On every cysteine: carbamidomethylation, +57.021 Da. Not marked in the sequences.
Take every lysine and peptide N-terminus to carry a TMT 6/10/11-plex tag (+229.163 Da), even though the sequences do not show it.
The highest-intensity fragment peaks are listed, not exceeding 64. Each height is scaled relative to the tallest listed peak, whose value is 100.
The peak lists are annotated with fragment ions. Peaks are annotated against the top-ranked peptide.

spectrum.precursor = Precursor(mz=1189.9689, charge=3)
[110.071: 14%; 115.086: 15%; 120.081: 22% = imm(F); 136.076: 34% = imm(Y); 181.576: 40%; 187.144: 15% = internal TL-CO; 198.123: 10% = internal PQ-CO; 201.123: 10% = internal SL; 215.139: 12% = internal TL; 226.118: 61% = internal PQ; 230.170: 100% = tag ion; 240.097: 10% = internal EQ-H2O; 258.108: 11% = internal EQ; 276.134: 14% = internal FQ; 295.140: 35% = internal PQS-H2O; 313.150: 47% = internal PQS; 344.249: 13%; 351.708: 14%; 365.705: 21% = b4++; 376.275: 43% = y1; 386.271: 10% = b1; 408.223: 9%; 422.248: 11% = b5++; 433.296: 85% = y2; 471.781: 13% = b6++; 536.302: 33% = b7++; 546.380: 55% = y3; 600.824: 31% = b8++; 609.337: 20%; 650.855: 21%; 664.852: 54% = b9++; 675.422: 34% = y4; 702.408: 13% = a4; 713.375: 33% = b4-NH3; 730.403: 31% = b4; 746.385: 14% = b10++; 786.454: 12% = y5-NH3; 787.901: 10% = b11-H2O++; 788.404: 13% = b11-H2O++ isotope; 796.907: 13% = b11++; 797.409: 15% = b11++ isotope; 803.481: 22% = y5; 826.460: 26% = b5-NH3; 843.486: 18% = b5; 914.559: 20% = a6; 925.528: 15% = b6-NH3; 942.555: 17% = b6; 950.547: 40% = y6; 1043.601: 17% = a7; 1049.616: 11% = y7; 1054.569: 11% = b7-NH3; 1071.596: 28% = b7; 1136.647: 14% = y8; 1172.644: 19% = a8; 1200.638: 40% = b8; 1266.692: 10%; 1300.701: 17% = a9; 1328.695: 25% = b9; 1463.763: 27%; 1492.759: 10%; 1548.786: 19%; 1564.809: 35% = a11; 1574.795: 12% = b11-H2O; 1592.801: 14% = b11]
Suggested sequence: RTNEIVEEQYTPQSLATLESVFQELGK
Confidence: near certain, 99%
Also possible: none
Mods: only the fixed ones | Theoretical neutral mass: 3566.8874 Da | Precursor error: -0.7 ppm | Matched intensity: 86% | Cleavages seen: 17 of 26 | Protein's organism: Mus musculus | Neutral mass: 3566.885 Da | Order taken from the database: T2-E4, P12-E19

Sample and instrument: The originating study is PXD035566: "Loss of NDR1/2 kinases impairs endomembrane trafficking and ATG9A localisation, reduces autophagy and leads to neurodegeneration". The analysed material came from Mus musculus. Hippocampus lysis, trypsin digestion, TMT 10-plex labelling, pooling, C18 cleanup, sequential TiO2/Fe-NTA phosphoenrichment (flow-through for total proteome), high-pH reversed-phase fractionation; DDA on Orbitrap Eclipse with HCD MS2 or SPS MS3. Sample details: strain: C57BL/6J background; material: hippocampus; time: postnatal day 20; extract: total proteome (phospho-enrichment flow-through), high-pH reversed-phase fraction; tmt mix: 5 control and 5 Ndr1/2 double knockout hippocampi; fraction: high-pH fraction 4. The proteins had been digested by trypsin. Recorded with HCD fragmentation (instrument: Orbitrap Eclipse).